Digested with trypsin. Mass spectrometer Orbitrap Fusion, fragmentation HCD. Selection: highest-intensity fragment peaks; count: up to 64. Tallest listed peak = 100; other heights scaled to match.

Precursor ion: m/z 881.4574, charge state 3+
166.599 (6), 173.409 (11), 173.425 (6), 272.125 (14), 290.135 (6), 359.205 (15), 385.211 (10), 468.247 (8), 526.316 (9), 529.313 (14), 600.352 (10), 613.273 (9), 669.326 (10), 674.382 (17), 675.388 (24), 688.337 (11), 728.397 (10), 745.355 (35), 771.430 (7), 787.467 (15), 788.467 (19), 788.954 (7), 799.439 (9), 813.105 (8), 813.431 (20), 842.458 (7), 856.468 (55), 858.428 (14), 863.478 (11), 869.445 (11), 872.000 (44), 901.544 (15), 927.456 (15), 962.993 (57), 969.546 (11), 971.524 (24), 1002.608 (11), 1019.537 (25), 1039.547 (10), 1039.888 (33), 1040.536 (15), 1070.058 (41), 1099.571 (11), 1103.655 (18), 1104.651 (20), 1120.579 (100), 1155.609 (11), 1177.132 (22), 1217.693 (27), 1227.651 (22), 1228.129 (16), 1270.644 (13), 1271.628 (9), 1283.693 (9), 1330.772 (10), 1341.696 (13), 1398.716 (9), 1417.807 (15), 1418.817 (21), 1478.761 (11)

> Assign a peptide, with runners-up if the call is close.
TSTITTIAEVFHADWIGAQAGLSPR (secure)

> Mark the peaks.
1120.579: y21^2, 962.993: y18^2, 856.468: y9, 1070.058: y20^2, 1019.537: y19^2, 1177.132: y22^2, 1227.651: y23^2, 927.456: y17^2, 359.205: y3, 529.313: y5, 272.125: b3-H2O, 1270.644: y12, 1341.696: y13, 1478.761: y14, 969.546: y10, 1155.609: y11, 728.397: y7, 385.211: b4-H2O, 600.352: y6, 799.439: y8, 771.430: b8-H2O, 290.135: b3

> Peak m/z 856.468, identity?
m/z 856.468: y9, the last 9 residues (GAQAGLSPR), charge 1+.

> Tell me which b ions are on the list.
b3.

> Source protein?
phospholipase D (cls, A0A0D8FXW0), residues 223 to 247.

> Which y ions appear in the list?
y3, y5, y6, y7, y8, y9, y10, y11, y12, y13, y14, y17, y18, y19, y20, y21, y22 and y23.